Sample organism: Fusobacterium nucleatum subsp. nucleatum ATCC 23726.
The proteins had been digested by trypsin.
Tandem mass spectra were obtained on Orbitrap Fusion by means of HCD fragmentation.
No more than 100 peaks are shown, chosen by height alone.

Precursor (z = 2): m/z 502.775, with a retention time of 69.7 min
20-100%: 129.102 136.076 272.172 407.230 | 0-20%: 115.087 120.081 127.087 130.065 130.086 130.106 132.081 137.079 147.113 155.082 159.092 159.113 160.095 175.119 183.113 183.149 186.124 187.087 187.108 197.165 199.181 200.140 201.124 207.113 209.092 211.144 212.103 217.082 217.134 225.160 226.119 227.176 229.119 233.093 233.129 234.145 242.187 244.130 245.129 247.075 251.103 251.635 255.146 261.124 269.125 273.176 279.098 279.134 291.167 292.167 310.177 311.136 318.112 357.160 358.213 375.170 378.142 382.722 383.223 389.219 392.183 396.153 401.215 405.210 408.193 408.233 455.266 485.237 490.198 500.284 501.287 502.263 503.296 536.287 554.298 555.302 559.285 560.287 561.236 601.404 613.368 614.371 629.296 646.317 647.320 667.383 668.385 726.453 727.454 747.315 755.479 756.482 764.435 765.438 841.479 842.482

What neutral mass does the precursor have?
Evaluating 2 × (m/z − 1.00728) gives 1003.535 Da.

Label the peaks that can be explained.
y1 175.119, y2 272.172, y3 401.215, y4 500.284, y5 613.368, y6 726.453, y7 841.479, b2 279.098, b3 392.183, y2-NH3 255.146, a2 251.103, imm. Y 136.076, imm. Y isotope 137.079, y2 isotope 273.176, y4 isotope 501.287, y5 isotope 614.371, y6 isotope 727.454, y7 isotope 842.482

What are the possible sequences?
YDIIVEPR [confident, 99%]
Likely co-fragmented peptide: DKMDAWLSGPNGSK (3+), giving y1 147.113, y2 234.145, b2 244.130, y3 291.167, b3 375.170, y4 405.210, b4 490.198, y5 502.263, y6 559.285, b5 561.236, y7 646.317, b6 747.315